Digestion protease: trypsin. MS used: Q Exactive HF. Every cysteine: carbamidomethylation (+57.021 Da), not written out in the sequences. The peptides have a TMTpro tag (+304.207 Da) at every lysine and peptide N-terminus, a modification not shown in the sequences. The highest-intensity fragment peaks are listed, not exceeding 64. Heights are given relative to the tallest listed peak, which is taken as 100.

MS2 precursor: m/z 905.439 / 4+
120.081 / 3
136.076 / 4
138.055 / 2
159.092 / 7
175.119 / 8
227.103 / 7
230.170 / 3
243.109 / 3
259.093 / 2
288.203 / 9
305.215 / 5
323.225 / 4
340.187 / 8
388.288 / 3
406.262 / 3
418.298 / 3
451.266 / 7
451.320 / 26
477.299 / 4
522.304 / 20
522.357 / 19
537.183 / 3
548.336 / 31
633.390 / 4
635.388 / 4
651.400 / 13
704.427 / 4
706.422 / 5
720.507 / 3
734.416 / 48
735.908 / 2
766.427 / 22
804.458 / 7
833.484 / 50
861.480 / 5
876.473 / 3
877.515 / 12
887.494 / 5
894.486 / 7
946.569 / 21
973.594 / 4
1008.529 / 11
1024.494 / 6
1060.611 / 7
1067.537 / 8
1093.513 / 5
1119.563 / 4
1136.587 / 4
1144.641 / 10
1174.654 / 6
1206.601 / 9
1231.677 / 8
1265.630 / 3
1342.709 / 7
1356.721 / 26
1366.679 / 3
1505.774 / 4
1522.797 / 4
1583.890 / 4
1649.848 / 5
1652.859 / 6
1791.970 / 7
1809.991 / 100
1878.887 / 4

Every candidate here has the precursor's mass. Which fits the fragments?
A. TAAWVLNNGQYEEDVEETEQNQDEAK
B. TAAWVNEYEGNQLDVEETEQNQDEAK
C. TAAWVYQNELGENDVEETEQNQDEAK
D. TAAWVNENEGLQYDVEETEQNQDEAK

A

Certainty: 0.99
Marked peaks:
451.320: y(1)+
522.357: y(2)+
651.400: y(3)+
766.427: y(4)+
894.486: y(5)+
1008.529: y(6)+
1136.587: y(7)+
1265.630: y(8)+
1366.679: y(9)+
406.262: b(1)+
477.299: b(2)+
548.336: b(3)+
734.416: b(4)+
833.484: b(5)+
946.569: b(6)+
1060.611: b(7)+
1174.654: b(8)+
1231.677: b(9)+
1522.797: b(11)+
633.390: y(3)-H2O+
876.473: y(5)-H2O+
1119.563: y(7)-NH3+
1342.709: b(10)-NH3+
1505.774: b(11)-NH3+
1878.887: b(14)-NH3+
706.422: a(4)+
243.109: internal QN
259.093: internal EE
537.183: internal YEED
136.076: imm(Y)
159.092: imm(W)
305.215: cleaved tag